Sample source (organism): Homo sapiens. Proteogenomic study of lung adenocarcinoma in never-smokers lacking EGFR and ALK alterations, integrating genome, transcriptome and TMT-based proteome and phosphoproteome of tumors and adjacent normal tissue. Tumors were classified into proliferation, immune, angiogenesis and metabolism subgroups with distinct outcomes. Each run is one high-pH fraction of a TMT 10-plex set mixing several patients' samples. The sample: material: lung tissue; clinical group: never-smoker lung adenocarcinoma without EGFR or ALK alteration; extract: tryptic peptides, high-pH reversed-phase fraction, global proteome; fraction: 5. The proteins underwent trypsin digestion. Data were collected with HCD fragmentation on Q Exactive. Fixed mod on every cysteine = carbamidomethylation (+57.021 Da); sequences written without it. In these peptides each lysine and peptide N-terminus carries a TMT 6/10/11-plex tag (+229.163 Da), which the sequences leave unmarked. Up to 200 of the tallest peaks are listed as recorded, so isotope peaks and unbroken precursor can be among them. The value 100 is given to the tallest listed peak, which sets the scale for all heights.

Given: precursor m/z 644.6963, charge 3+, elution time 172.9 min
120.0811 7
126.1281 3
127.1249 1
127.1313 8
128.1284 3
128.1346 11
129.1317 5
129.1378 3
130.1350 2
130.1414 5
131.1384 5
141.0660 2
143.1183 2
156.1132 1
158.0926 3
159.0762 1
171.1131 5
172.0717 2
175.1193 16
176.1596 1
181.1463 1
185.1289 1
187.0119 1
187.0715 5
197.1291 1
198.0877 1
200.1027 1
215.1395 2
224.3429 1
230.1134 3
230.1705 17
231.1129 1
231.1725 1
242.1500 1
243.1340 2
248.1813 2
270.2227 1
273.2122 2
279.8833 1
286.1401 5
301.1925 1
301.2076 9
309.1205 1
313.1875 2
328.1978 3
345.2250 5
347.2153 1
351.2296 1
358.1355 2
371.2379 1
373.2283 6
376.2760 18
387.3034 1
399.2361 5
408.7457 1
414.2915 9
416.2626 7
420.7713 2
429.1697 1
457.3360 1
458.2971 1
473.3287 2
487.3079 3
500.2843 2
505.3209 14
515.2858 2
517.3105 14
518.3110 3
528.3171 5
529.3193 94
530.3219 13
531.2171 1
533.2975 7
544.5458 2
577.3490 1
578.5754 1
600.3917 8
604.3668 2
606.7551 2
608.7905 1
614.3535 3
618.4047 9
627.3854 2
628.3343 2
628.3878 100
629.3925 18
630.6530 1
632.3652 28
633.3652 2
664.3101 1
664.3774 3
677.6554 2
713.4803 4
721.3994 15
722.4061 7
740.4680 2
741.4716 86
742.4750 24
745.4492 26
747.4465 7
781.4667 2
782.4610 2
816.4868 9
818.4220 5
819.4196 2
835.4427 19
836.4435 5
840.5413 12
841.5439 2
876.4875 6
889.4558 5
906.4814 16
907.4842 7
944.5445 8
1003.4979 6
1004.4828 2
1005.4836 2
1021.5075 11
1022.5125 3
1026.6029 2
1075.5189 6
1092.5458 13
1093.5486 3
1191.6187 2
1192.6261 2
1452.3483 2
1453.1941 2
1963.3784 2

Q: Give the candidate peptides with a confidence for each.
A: AIDVLVADANGFTAGLR [99%]

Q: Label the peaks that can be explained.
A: immonium F at 120.0811; reporter at 126.1281; reporter at 127.1249; reporter at 127.1313; reporter at 128.1284; reporter at 128.1346; reporter at 129.1317; reporter at 129.1378; reporter at 130.1350; reporter at 130.1414; reporter at 131.1384; internal VA-CO at 143.1183; y1-NH3 at 158.0926; internal AD-CO at 159.0762; internal VA at 171.1131; internal NG at 172.0717; y1 at 175.1193; internal AD at 187.0715; internal TAG at 230.1134; whole tag at 230.1705; whole tag isotope at 231.1725; internal AGL at 242.1500; a1 at 273.2122; internal VAD at 286.1401; b1 at 301.2076; y3-NH3 at 328.1978; y3 at 345.2250; internal DANG at 358.1355; y4-NH3 at 399.2361; b2 at 414.2915; y4 at 416.2626; y5-NH3 at 500.2843; y5 at 517.3105; y5 isotope at 518.3110; b3 at 529.3193; b3 isotope at 530.3219; a4 at 600.3917; b4 at 628.3878; b4 isotope at 629.3925; y6 at 664.3774; a5 at 713.4803; y7 at 721.3994; y7 isotope at 722.4061; b5 at 741.4716; b5 isotope at 742.4750; y8-NH3 at 818.4220; y8-NH3 isotope at 819.4196; y8 at 835.4427; y8 isotope at 836.4435; b6 at 840.5413; b6 isotope at 841.5439; y9-NH3 at 889.4558; y9 at 906.4814; y9 isotope at 907.4842; y10-H2O at 1003.4979; y10-NH3 at 1004.4828; y10-NH3 isotope at 1005.4836; y10 at 1021.5075; y10 isotope at 1022.5125; b8 at 1026.6029; y11-NH3 at 1075.5189; y11 at 1092.5458; y11 isotope at 1093.5486; y12 at 1191.6187; y12 isotope at 1192.6261